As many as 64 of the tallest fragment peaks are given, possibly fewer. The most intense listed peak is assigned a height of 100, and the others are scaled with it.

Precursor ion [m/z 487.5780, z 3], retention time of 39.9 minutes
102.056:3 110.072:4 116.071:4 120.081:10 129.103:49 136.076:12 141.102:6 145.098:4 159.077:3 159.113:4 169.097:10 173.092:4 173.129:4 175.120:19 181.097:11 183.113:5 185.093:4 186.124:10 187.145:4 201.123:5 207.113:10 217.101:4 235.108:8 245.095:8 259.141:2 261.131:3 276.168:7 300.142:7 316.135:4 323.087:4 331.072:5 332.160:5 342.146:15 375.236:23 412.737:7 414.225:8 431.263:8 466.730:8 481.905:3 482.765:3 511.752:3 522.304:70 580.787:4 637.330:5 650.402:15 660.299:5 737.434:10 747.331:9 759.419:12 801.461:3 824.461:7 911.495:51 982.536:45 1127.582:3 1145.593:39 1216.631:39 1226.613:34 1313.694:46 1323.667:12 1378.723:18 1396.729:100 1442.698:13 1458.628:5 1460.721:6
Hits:
- M[Oxidation]PAYASSSKFVTR, probability 99%
PTMs: oxidation on M1; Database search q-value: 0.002; Source protein: Immunoglobulin mu Fc receptor (FCMR, O60667); Organism: Homo sapiens; Neutral mass: 1459.712 Da
Explained peaks: imm. F 120.08, imm. Y 136.08, int. PA-CO 141.10, int. AS 159.08, int. PA 169.10, int. VT-CO 173.13, y1 175.12, b2-CH4SO 181.10, int. VT-H2O 183.11, int. VT 201.12, int. AY-CO 207.11, a2 217.10, int. AY 235.11, b2 245.10, y2-NH3 259.14, y2 276.17, b3 316.14, int. PAY 332.16, y3 375.24, y7(2+) 412.74, precursor-NH3(3+) 481.91, y9-H2O(2+) 482.77, y4 522.30, y5 650.40, b7-CH4SO 660.30, y6 737.43, b8-CH4SO 747.33, y7 824.46, y8 911.50, y9 982.54, y10-H2O 1127.58, y10 1145.59, y11 1216.63, y12 1313.69, precursor 1460.72

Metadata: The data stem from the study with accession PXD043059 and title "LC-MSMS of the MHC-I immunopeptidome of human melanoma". Taxon: Homo sapiens. No digest: the peptides were measured without adding a protease. The data come from orbitrap.